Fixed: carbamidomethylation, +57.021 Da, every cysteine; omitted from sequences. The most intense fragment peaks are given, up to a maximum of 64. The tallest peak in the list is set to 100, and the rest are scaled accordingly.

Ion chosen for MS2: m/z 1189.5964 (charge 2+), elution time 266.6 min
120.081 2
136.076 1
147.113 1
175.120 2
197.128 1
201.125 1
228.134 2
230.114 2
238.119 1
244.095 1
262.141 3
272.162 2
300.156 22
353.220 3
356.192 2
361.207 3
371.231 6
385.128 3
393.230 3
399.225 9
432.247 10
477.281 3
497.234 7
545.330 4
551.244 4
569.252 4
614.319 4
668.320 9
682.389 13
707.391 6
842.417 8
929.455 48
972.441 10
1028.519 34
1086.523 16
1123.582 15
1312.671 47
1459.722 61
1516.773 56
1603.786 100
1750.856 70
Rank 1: ADLVQTFSGFGNIVSCHIAVDK - confident
Modified residues: only the fixed ones; Chemical formula: C105H164N28O33S; Calculated mass: 2377.1736 Da; Precursor mass error: +1.9 ppm; Source protein: RNA recognition motif domain-containing protein (BN1205_015220, B9PGV5)
Ion assignments:
120.08 F immonium
147.11 y1
228.13 VQ internal
230.11 QT internal
262.14 y2
272.16 a3
300.16 b3
361.21 y3
371.23 a4
385.13 SCH internal
399.23 b4
432.25 y4
545.33 y5
682.39 y6
842.42 y7
929.46 y8
1028.52 y9
1123.58 y10-H2O
1312.67 y12
1459.72 y13
1516.77 y14
1603.79 y15
1750.86 y16

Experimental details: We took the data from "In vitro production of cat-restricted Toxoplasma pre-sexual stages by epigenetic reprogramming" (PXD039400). Species in the dataset: Homo sapiens and Toxoplasma gondii RH. Sample details: strain: RH AP2XII-1 mAID / AP2XI-2 mAID; material: infected human foreskin fibroblast cells; genotype: AP2XII-1 and AP2XI-2 conditional double knockdown (auxin-inducible degron); treatment: indole-3-acetic acid (AP2 depletion); time: 48 h; medium: DMEM with 10% fetal bovine serum. The peptides result from digestion with trypsin. Spectrometer: Q Exactive HF.